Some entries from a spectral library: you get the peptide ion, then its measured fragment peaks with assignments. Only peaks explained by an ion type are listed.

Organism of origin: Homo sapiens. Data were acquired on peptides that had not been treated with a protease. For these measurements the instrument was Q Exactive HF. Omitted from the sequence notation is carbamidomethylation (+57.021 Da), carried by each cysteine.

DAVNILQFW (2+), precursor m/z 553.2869
86.097 [84] = immonium L/I,
120.081 [100] = immonium F,
159.077 [11] = a2,
159.092 [22] = immonium W,
187.072 [21] = b2,
205.098 [55] = y1,
286.140 [16] = b3,
341.219 [13] = int NIL,
352.165 [48] = y2,
400.183 [28] = b4,
513.267 [23] = b5
Reliability: secure

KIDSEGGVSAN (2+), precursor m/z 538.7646
84.081 [13] = immonium K-NH3,
86.097 [7] = immonium L/I,
102.056 [4] = immonium E,
131.082 [7] = int SA-CO,
133.061 [100] = y1,
159.077 [5] = int SA,
187.072 [13] = y2-NH3,
204.098 [18] = y2,
274.104 [4] = y3-NH3,
291.130 [5] = y3,
357.214 [4] = b3,
428.215 [5] = b9-H2O++,
437.219 [4] = b9++,
573.288 [5] = b5,
630.309 [4] = b6,
669.322 [4] = b7-H2O,
687.330 [22] = b7,
758.406 [12] = a8,
768.393 [4] = b8-H2O,
786.401 [30] = b8,
855.425 [17] = b9-H2O,
873.432 [14] = b9,
926.453 [4] = b10-H2O,
944.464 [14] = b10
Reliability: secure

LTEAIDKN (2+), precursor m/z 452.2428
84.045 [13] = immonium E-H2O,
84.082 [14] = immonium K-NH3,
86.097 [100] = immonium L/I,
102.056 [17] = immonium E,
133.061 [13] = y1,
187.145 [45] = a2,
197.129 [20] = b2-H2O,
215.139 [31] = b2,
244.130 [31] = y2-NH3,
261.156 [14] = y2,
326.172 [10] = b3-H2O,
376.182 [24] = y3,
415.220 [8] = b4,
489.268 [14] = y4,
560.305 [26] = y5,
689.348 [11] = y6
Reliability: secure